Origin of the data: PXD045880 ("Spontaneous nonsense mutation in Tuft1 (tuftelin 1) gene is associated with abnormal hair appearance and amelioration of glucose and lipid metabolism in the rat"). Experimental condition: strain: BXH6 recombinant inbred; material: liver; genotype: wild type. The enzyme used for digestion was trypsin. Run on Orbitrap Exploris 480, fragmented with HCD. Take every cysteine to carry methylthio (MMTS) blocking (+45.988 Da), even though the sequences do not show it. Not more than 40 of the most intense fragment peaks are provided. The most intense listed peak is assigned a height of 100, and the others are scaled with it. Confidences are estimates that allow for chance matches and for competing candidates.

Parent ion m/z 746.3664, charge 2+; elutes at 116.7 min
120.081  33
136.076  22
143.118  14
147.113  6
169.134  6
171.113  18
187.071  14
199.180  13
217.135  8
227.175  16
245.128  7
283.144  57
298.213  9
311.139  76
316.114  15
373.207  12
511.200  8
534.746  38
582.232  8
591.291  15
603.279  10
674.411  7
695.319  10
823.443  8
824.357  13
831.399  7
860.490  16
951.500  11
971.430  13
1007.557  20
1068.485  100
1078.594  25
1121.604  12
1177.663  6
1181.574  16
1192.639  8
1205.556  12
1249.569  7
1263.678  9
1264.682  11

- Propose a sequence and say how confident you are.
  YFLPFELACQSK
Conf.: 90%
Could also be: -

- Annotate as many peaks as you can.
  - 120.081: Imm-F
- 136.076: Imm-Y
- 147.113: y1
- 217.135: internal PF-28
- 245.128: internal PF
- 283.144: a2
- 311.139: b2
- 511.200: y4
- 534.746: y9^2+
- 582.232: y5
- 591.291: y10^2+
- 695.319: y6
- 824.357: y7
- 971.430: y8
- 1068.485: y9
- 1181.574: y10
Probably co-isolated: GEEVAFWTELLAK (2+, m/z 746.89): b2 187.071, b3 316.114, y6 674.411, y7 860.490, y8 1007.557, y9 1078.594, y10 1177.663